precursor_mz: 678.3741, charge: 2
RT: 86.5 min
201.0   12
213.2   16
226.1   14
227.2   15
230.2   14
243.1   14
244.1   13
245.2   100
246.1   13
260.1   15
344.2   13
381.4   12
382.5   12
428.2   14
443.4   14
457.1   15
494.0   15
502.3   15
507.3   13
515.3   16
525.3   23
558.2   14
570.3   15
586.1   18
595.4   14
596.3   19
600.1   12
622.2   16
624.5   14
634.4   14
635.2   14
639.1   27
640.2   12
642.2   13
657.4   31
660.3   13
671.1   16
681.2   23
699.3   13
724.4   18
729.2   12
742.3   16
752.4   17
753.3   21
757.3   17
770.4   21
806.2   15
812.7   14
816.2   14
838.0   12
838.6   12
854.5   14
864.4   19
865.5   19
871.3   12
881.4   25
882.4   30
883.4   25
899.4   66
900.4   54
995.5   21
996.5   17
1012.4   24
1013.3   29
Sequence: EALNNDIELVLL - 99%
Molecular formula: C60H102N14O21 | Calculated mass: 1354.7344 Da | Precursor error: -0.6 ppm | Bond coverage: 7 of 11 | Specificity: one end was not made by the enzyme | Stretches of unproven order: E1-A2, L3-N4, N5-D6
Fragment ions: b2 at 201.0 | y2-H2O at 227.2 | y2 at 245.2 | y3 at 344.2 | b4 at 428.2 | b5-NH3 at 525.3 | b6 at 657.4 | b7-H2O at 752.4 | b7-NH3 at 753.3 | b7 at 770.4 | b8-H2O at 881.4 | b8-NH3 at 882.4 | b8 at 899.4 | b9-NH3 at 995.5 | b9-NH3 13C at 996.5 | b9 at 1012.4

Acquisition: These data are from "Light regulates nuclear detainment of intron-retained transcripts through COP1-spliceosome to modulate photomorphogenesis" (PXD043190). Sample: Arabidopsis thaliana. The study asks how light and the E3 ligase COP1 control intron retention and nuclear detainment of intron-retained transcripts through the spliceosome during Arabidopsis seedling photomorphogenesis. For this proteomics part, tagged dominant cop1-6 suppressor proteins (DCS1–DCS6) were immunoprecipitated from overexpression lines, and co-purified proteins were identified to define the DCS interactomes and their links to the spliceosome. The sample was digested using trypsin. Recorded with HCD fragmentation (instrument: Orbitrap Fusion). The fragment scans are low resolution (about ±0.5 m/z).